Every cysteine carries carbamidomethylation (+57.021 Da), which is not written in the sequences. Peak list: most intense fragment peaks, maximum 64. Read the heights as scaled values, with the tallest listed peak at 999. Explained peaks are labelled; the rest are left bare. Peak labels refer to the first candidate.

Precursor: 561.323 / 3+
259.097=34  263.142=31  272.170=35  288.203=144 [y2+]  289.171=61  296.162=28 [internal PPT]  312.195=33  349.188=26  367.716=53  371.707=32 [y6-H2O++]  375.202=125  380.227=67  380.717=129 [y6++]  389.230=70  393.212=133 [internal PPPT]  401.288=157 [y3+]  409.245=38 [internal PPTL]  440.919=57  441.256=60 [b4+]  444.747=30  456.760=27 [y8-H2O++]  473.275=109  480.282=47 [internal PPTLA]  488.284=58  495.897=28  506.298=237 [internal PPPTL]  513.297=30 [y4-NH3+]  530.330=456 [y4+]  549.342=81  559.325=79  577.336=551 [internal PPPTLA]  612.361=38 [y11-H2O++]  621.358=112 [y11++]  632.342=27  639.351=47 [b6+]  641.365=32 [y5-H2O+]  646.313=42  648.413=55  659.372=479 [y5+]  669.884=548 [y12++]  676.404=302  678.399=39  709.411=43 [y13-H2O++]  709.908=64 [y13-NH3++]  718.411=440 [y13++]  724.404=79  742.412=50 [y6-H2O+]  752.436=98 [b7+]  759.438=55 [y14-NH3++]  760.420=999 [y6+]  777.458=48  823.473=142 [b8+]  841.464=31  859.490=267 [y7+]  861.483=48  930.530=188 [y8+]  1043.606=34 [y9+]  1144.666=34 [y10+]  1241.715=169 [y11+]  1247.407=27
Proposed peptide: FVPPPTLAVTEELLR - 0.99
Modified residues: none | Molecular formula: C79H128N18O22 | Matched intensity: 78% | Bonds covered: 12 of 14 | Neutral mass: 1680.947 Da | Peptide ends: one end was not made by the enzyme | Residues the ladder does not order: F1-V2, L14-R15

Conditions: Species: Myxococcus xanthus DK 1622. Recorded for this sample: strain: DK1622 background; material: cells. Peptides were produced with trypsin as the protease. Instrument = Orbitrap Exploris 480; fragmentation = HCD.